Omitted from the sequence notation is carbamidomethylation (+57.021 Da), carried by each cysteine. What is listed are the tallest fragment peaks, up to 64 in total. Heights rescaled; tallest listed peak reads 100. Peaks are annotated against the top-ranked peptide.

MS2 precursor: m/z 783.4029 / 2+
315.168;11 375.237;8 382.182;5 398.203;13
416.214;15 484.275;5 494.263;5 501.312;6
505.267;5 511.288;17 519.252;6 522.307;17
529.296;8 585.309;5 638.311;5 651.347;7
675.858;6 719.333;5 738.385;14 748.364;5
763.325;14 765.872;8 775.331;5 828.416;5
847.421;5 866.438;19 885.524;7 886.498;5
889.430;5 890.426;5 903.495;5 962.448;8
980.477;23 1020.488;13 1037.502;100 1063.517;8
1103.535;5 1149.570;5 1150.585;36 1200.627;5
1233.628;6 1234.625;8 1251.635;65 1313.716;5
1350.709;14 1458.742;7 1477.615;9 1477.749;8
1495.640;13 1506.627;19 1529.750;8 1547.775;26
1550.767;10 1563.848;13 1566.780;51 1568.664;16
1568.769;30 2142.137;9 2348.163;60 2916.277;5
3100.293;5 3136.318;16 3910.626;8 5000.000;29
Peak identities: 375.237 -> y3, 522.307 -> y4, 651.347 -> y5, 738.385 -> y6, 866.438 -> y7, 980.477 -> y8, 1037.502 -> y9, 519.252 -> y9^2, 1150.585 -> y10, 1251.635 -> y11, 1350.709 -> y12, 675.858 -> y12^2, 315.168 -> b3, 416.214 -> b4, 529.296 -> b5, 828.416 -> b8, 505.267 -> y4-NH3, 1020.488 -> y9-NH3, 1233.628 -> y11-H2O, 1234.625 -> y11-NH3, 398.203 -> b4-H2O, 511.288 -> b5-H2O
Ranking:
1. SQVTLGNQSEFSLR, low
2. SQVTIGNQSEFSLR, low
Measured neutral mass: 1564.791 Da

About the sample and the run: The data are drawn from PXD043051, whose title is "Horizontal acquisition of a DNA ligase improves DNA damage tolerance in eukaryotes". This sample is of Adineta vaga origin. Recorded for this sample: material: whole animal soluble protein extract. Protein cleavage by trypsin. The experiment used timsTOF Pro as its mass spectrometer.